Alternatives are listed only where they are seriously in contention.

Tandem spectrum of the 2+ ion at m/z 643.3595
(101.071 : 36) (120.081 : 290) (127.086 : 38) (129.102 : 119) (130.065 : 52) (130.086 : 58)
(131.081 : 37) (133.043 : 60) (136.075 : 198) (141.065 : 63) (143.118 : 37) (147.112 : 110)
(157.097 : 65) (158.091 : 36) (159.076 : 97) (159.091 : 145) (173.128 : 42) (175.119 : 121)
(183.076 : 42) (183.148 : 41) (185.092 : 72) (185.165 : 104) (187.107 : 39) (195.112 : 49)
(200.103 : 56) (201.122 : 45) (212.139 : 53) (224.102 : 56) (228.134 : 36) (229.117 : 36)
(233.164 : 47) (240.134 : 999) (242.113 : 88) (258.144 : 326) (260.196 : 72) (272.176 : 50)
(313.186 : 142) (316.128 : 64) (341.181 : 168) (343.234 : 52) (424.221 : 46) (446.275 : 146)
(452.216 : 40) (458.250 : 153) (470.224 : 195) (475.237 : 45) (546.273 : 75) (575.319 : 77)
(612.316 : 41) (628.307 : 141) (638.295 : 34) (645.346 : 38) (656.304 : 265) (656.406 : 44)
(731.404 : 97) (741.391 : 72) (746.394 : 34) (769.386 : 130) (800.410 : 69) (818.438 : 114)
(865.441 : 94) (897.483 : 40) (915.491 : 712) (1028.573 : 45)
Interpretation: ASVIPSGVEWIK [high]
Modifications: none | Theoretical neutral mass: 1284.7078 Da | Precursor mass error: -2.6 ppm | Matched intensity: 64% | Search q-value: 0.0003 | Taxon: Homo sapiens | Precursor neutral mass: 1284.704 Da
Peak labels: 129.102 (y1-H2O); 130.086 (y1-NH3); 131.081 (a2); 141.065 (b2-H2O); 147.112 (y1); 157.097 (internal GV); 159.076 (b2); 159.091 (immonium W); 185.092 (internal PS); 187.107 (internal SV); 201.122 (internal VE-CO); 224.102 (internal PSG-H2O); 229.117 (internal VE); 240.134 (b3-H2O); 242.113 (internal PSG); 258.144 (b3); 260.196 (y2); 316.128 (internal EW); 341.181 (internal PSGV); 446.275 (y3); 458.250 (y8^2+); 470.224 (internal PSGVE); 575.319 (y4); 656.304 (internal PSGVEW); 731.404 (y6); 818.438 (y7); 897.483 (y8-H2O); 915.491 (y8); 1028.573 (y9)

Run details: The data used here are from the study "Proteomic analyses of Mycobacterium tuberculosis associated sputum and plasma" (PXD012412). Species listed for the study: Mycobacterium tuberculosis and Homo sapiens. The sample: extract: FASP tryptic digest. Peptides were generated by digestion with trypsin. How were the spectra acquired? On Q Exactive, using HCD.